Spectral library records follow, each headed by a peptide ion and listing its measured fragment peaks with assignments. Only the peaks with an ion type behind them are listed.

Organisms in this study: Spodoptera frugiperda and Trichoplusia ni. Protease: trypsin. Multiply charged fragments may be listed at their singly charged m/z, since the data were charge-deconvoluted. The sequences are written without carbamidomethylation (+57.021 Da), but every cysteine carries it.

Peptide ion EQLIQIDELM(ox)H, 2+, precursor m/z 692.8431
110.072[28] = H immonium
156.077[70] = y1
215.139[12] = EL-28 internal
239.114[26] = y2-64
240.098[95] = b2-18
241.082[16] = b2-17
242.150[19] = QL internal
243.134[14] = EL internal
245.076[14] = DE internal
258.109[100] = b2
285.102[14] = y2-18
303.112[37] = y2
353.182[70] = b3-18
355.233[11] = QLI internal
371.193[32] = b3
416.196[14] = y3
545.239[10] = y4
596.266[15] = y5-64
660.263[18] = y5
709.350[16] = y6-64
773.349[17] = y6
883.398[10] = y7-18
884.384[21] = y7-17
950.496[11] = y8-64
1014.490[10] = y8
Confidence in the match: very high, 99%